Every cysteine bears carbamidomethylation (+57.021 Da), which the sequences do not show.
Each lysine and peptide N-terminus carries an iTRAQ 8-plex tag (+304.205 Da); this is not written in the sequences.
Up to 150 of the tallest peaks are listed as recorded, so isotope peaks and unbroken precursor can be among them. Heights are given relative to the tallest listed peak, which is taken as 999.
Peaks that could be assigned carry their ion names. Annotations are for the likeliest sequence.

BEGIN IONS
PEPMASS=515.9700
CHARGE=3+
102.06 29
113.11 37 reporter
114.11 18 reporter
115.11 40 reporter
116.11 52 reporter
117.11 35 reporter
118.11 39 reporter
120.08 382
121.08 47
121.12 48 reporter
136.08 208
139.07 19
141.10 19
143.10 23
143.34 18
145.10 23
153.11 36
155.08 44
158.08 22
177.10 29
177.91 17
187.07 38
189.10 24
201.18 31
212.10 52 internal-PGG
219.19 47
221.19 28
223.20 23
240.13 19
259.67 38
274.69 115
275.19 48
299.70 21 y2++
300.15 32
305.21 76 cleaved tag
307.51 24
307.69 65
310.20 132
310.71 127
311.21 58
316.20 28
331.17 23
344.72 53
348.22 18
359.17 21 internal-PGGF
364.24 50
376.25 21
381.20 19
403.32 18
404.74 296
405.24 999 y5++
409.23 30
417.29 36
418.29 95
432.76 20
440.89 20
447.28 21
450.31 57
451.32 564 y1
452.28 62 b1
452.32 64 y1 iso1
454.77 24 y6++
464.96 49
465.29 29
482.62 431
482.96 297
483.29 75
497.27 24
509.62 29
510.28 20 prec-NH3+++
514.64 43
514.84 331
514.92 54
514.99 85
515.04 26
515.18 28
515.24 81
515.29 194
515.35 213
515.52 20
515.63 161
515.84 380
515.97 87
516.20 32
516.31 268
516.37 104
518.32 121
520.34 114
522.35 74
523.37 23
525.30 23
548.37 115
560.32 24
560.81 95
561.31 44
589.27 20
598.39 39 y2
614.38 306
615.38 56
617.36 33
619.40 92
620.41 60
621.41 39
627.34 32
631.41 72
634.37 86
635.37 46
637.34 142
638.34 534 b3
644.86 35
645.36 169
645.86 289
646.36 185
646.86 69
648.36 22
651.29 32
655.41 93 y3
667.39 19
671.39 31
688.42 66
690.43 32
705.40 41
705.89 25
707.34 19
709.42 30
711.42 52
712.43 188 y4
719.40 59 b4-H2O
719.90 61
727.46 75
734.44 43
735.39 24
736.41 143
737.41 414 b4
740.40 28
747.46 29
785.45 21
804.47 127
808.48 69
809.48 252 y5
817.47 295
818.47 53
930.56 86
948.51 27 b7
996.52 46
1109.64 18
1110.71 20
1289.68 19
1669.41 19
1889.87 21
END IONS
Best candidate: FADVPGGFK
P(correct): 0.99
Other possibilities: -
Modifications: only the fixed ones; Molecular formula: C59[13C]14H112N16[15N]2O18; Calculated mass: 1544.8812 Da; Bonds covered: 7 of 8; Protein: Protein fucoxanthin chlorophyll a/c protein (PTTT1_LOCUS50574, A0A8J9X892); Species: Phaeodactylum tricornutum; Residues the ladder does not order: A2-D3

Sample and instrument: Sample source (organism): Phaeodactylum tricornutum. Recorded for this sample: material: cells. Proteins were proteolysed with trypsin. The spectra were recorded on LTQ Orbitrap Velos.